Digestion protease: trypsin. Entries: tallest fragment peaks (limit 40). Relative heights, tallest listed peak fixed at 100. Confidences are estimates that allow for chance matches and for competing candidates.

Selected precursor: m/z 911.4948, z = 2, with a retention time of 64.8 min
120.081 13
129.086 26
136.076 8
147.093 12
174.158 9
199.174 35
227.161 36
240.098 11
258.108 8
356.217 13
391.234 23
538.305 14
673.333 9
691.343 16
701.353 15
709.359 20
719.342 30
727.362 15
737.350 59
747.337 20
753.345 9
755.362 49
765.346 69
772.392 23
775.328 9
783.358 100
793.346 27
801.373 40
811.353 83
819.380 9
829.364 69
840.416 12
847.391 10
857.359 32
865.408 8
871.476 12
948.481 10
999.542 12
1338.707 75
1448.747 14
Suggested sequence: LLEQPEIQVAYFPFK, 99%
PTMs: none
Chemical formula: C89H132N18O23
Monoisotopic mass: 1820.9713 Da
Precursor mass error: +2.1 ppm
Bond coverage: 8 of 14
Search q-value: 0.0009
Assigned peaks: 391.234 y3, 538.305 y4, 701.353 y5, 772.392 y6, 871.476 y7, 999.542 y8, 1338.707 y11, 356.217 b3, 755.362 y6-NH3, 1448.747 y12-H2O, 120.081 F immonium, 136.076 Y immonium